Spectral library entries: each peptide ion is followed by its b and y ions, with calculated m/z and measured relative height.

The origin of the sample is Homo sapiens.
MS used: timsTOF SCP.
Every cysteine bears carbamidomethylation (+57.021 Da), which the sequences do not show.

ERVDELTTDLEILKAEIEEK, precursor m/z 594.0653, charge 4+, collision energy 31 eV
276.155 / 5 (y2),
286.151 / 24 (b2),
405.198 / 41 (y3),
422.214 / 14 (b7 2+),
423.732 / 48 (y7 2+),
480.274 / 100 (y8 2+),
500.246 / 65 (b4),
518.282 / 25 (y4),
536.816 / 39 (y9 2+),
601.337 / 24 (y10 2+),
629.289 / 71 (b5),
647.325 / 4 (y5),
657.879 / 35 (y11 2+),
715.393 / 66 (y12 2+),
718.362 / 59 (y6),
742.373 / 46 (b6),
765.917 / 55 (y13 2+),
816.441 / 57 (y14 2+),
828.446 / 34 (b14 2+),
846.457 / 46 (y7),
872.983 / 27 (y15 2+),
937.504 / 36 (y16 2+),
959.541 / 10 (y8),
1059.495 / 28 (b9),
1072.625 / 33 (y9)

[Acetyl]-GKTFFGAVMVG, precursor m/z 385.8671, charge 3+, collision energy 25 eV
312.163 / 87 (b5 2+),
405.217 / 83 (y4),
476.254 / 100 (y5),
533.275 / 83 (y6),
680.344 / 63 (y7)

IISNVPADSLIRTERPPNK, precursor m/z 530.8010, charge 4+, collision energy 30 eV
314.207 / 76 (b3),
428.250 / 13 (b4),
455.261 / 32 (y4),
527.319 / 38 (b5),
655.881 / 60 (y11 2+),
713.394 / 67 (y12 2+),
740.405 / 31 (y6),
748.913 / 86 (y13 2+),
797.439 / 100 (y14 2+),
841.453 / 5 (y7),
846.973 / 52 (y15 2+),
903.995 / 38 (y16 2+),
947.511 / 41 (y17 2+)

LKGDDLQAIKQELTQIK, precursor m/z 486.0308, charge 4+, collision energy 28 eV
489.303 / 40 (y4),
529.262 / 61 (b5),
602.387 / 90 (y5),
642.346 / 86 (b6),
731.430 / 100 (y6),
841.441 / 87 (b8)

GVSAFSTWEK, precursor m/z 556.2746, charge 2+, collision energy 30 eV
276.155 / 52 (y2),
315.166 / 5 (b4),
462.235 / 46 (y3),
549.267 / 5 (b6),
563.282 / 31 (y4),
650.314 / 90 (y5),
797.383 / 100 (y6),
868.420 / 19 (y7),
955.452 / 64 (y8)

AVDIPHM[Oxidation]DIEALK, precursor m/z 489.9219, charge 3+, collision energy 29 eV
286.140 / 64 (b3),
331.234 / 47 (y3),
486.745 / 75 (y8 2+),
535.271 / 100 (y9 2+),
649.326 / 83 (y11 2+),
698.861 / 44 (y12 2+),
835.423 / 23 (y7),
972.482 / 32 (y8),
1069.535 / 23 (y9)

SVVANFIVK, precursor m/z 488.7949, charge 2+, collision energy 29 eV
246.181 / 12 (y2),
286.176 / 62 (b3),
357.213 / 83 (b4),
359.265 / 77 (y3),
506.334 / 50 (y4),
620.377 / 63 (y5),
691.414 / 71 (y6),
731.409 / 69 (b7),
790.482 / 100 (y7)

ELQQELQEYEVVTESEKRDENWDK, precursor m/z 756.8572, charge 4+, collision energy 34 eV
243.134 / 81 (b2),
262.140 / 88 (y2),
371.193 / 66 (b3),
448.219 / 63 (y3),
499.251 / 100 (b4),
545.767 / 65 (y8 2+),
610.289 / 37 (y9 2+),
628.294 / 59 (b5),
653.805 / 62 (y10 2+),
691.305 / 28 (y5),
718.326 / 67 (y11 2+),
741.378 / 50 (b6),
768.850 / 85 (y12 2+),
818.384 / 64 (y13 2+),
867.918 / 89 (y14 2+),
869.436 / 44 (b7),
932.440 / 68 (y15 2+),
998.479 / 52 (b8),
1013.971 / 39 (y16 2+),
1078.493 / 51 (y17 2+),
1090.528 / 35 (y8),
1142.522 / 38 (y18 2+)

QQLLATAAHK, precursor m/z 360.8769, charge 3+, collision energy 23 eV
284.172 / 60 (y2),
355.209 / 62 (y3),
356.211 / 88 (y7 2+),
370.208 / 100 (b3),
426.246 / 64 (y4),
527.294 / 40 (y5),
598.331 / 77 (y6)

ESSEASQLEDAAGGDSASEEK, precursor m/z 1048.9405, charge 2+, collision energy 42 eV
492.230 / 100 (y4),
591.226 / 80 (b6),
650.299 / 95 (y6),
719.284 / 10 (b7),
822.348 / 75 (y8),
879.369 / 59 (y9),
950.406 / 72 (y10),
961.411 / 72 (b9),
1021.443 / 40 (y11),
1136.470 / 56 (y12)

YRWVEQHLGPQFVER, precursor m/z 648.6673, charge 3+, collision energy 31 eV
473.261 / 64 (y8 2+),
500.243 / 100 (b7 2+),
556.785 / 52 (b8 2+),
734.362 / 6 (b5),
775.410 / 45 (y6),
832.431 / 43 (y7),
862.421 / 49 (b6)

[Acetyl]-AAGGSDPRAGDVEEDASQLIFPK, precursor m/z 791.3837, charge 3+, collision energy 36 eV
242.114 / 81 (b3),
244.166 / 54 (y2),
299.135 / 54 (b4),
386.167 / 47 (b5),
391.234 / 53 (y3),
501.194 / 67 (b6),
504.318 / 57 (y4),
617.402 / 61 (y5),
688.359 / 31 (y12 2+),
745.461 / 22 (y6),
754.348 / 41 (b8),
770.829 / 52 (b16 2+),
814.345 / 45 (b17 2+),
825.385 / 43 (b9),
832.493 / 42 (y7),
878.374 / 37 (b18 2+),
903.530 / 21 (y8),
934.917 / 100 (b19 2+),
936.479 / 53 (y17 2+),
993.992 / 55 (y18 2+),
997.433 / 39 (b11),
1018.557 / 45 (y9),
1037.508 / 47 (y19 2+),
1094.529 / 63 (y21 2+),
1096.502 / 40 (b12),
1130.048 / 34 (y22 2+),
1147.599 / 56 (y10)